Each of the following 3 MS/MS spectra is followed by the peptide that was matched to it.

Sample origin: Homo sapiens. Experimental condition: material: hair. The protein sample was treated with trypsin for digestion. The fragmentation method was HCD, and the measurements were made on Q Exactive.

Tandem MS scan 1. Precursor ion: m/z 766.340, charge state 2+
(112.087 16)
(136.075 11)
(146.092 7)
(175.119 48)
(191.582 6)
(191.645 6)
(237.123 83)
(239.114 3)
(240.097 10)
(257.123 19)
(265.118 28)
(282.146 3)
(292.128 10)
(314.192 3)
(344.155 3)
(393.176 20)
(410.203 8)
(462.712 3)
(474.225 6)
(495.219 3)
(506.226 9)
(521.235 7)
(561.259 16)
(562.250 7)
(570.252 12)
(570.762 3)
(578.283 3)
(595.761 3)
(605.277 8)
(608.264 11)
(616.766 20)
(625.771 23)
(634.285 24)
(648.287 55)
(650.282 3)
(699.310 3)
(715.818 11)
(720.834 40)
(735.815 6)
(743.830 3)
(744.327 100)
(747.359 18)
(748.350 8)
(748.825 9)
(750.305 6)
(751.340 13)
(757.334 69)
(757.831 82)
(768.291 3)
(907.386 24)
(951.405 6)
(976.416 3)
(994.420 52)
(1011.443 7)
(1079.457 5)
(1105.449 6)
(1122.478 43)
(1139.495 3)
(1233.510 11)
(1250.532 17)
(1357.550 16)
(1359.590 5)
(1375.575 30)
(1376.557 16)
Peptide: TYQQSC[+57.0215]VSSC[+57.0215]RR, 99%
PTMs: carbamidomethylation on C6 and carbamidomethylation on C10; Bonds covered: 8 of 11; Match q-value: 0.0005; Protein: Keratin-associated protein 11-1 (KRTAP11-1, Q8IUC1); Organism: Homo sapiens; Residues the ladder does not order: V7-S8, S9-R11
Identified fragments:
175.119	y1
578.283	y4
462.712	y7(2+)
1011.443	y8
506.226	y8(2+)
1139.495	y9
570.252	y9(2+)
634.285	y10(2+)
715.818	y11(2+)
265.118	b2
393.176	b3
521.235	b4
608.264	b5
768.291	b6
1357.550	b11
314.192	y2-NH3
474.225	y3-NH3
561.259	y4-NH3
648.287	y5-NH3
747.359	y6-NH3
907.386	y7-NH3
994.420	y8-NH3
1122.478	y9-NH3
1250.532	y10-NH3
625.771	y10-NH3(2+)
237.123	a2
757.334	p-H2O(2+)
757.831	p-NH3(2+)
257.123	internal QQ
292.128	internal YQ
344.155	internal QQS
112.087	imm R-NH3
136.075	imm Y

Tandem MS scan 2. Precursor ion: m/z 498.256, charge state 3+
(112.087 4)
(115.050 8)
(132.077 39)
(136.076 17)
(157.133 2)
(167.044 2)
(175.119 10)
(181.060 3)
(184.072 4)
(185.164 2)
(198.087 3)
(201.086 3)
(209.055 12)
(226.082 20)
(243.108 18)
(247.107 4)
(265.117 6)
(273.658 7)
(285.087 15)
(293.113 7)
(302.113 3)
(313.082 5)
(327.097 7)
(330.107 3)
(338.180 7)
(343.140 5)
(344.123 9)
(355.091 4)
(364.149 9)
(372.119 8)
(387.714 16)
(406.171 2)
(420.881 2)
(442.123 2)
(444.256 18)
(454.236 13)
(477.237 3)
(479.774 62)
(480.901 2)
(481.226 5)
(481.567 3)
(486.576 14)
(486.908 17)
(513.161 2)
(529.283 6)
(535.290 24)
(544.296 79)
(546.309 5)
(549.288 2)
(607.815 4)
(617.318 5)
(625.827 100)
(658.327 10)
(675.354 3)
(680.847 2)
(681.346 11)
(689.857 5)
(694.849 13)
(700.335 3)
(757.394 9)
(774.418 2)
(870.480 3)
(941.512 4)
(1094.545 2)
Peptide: NQYEALVETNRR, 99%
PTMs: none; Bonds covered: 9 of 11; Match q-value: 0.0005; Protein: Keratin, type I cuticular Ha3-II (KRT33B, Q14525); Organism: Homo sapiens; Residues the ladder does not order: T9-R11
Identified fragments:
175.119	y1
546.309	y4
273.658	y4(2+)
675.354	y5
338.180	y5(2+)
774.418	y6
387.714	y6(2+)
444.256	y7(2+)
479.774	y8(2+)
544.296	y9(2+)
625.827	y10(2+)
689.857	y11(2+)
243.108	b2
406.171	b3
529.283	y4-NH3
658.327	y5-NH3
757.394	y6-NH3
870.480	y7-NH3
941.512	y8-NH3
535.290	y9-H2O(2+)
617.318	y10-NH3(2+)
680.847	y11-H2O(2+)
681.346	y11-NH3(2+)
226.082	b2-NH3
201.086	internal EA
265.117	internal YE-CO
293.113	internal YE
364.149	internal YEA
477.237	internal YEAL
112.087	imm R-NH3
136.076	imm Y

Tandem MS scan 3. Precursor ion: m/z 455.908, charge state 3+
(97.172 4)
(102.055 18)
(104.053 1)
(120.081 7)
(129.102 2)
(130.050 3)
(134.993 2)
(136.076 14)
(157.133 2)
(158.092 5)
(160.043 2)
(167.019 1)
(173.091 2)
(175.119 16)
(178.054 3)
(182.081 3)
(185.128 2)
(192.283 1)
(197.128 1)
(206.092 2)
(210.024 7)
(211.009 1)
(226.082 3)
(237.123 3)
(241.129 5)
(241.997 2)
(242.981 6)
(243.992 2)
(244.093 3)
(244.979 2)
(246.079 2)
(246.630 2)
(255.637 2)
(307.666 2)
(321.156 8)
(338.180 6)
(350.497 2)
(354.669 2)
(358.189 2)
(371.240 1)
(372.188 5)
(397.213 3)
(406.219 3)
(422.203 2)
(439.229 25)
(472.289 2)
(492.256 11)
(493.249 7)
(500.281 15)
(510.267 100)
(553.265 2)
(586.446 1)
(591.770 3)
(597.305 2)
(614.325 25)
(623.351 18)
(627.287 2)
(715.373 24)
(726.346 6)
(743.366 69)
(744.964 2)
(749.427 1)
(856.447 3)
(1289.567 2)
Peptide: TRLENEIATYR, 99%
PTMs: none; Bonds covered: 8 of 10; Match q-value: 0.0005; Protein: Keratin, type I cuticular Ha8 (KRT38, O76015); Organism: Homo sapiens; Residues the ladder does not order: T1-L3
Identified fragments:
175.119	y1
338.180	y2
439.229	y3
510.267	y4
255.637	y4(2+)
623.351	y5
371.240	b3
500.281	b4
614.325	b5
307.666	b5(2+)
743.366	b6
372.188	b6(2+)
856.447	b7
158.092	y1-NH3
321.156	y2-NH3
422.203	y3-NH3
492.256	y4-H2O
246.630	y4-H2O(2+)
241.129	b2-NH3
726.346	b6-NH3
472.289	a4
715.373	a6
157.133	internal IA-CO
173.091	internal AT
185.128	internal IA
226.082	internal EN-H2O
244.093	internal EN
102.055	imm E
136.076	imm Y